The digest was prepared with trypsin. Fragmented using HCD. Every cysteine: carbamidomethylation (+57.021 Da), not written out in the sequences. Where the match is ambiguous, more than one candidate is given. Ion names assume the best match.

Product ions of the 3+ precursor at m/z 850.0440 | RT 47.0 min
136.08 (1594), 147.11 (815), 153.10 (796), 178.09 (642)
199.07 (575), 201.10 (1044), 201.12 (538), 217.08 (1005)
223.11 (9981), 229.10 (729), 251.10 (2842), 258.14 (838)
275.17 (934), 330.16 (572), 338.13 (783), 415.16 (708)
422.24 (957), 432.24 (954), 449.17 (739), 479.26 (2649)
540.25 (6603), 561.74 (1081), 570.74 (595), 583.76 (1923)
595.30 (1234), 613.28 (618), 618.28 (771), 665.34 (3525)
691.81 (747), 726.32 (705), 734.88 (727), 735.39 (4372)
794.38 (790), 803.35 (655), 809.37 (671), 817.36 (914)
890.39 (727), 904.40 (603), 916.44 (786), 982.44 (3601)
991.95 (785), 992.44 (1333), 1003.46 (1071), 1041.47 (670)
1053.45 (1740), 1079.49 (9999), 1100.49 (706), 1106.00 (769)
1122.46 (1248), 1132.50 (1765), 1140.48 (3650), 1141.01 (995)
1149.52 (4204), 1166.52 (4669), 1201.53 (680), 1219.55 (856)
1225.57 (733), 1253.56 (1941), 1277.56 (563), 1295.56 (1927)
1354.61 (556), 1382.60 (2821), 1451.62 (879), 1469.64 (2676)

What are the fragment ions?
ion	m/z
y1	147.11
y2	275.17
y3	422.24
y4	479.26
y5	665.34
y6	794.38
y8	982.44
y9	1079.49
y9++	540.25
y10	1166.52
y10++	583.76
y11	1295.56
y17++	991.95
y18++	1041.47
y19++	1106.00
y20++	1149.52
b2	251.10
b3	338.13
b7	809.37
b9	1053.45
b10	1140.48
b10++	570.74
b11	1253.56
b12	1382.60
b12++	691.81
b13	1469.64
y2-NH3	258.14
y11-H2O	1277.56
y20-NH3++	1141.01
b4-H2O	449.17
b10-H2O	1122.46
b10-H2O++	561.74
b11-H2O++	618.28
b13-H2O	1451.62
b13-H2O++	726.32
a2	223.11
a11	1225.57
a12	1354.61
int(SE-H2O)	199.07
int(PM-CO)	201.10
int(SL)	201.12
int(SE)	217.08
int(PM)	229.10
int(ESL)	330.16
int(PMGE)	415.16
immonium Y	136.08
y17++ 13C	992.44

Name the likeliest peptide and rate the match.
SYSEVSRN[+0.9840]ESLESPMGEWGFQK, 0.99

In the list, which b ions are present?
b2, b3, b7, b9, b10, b11, b12 and b13.

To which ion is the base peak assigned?
The signal at m/z 1079.49 is annotated y9: the last 9 residues (PMGEWGFQK), charge 1+.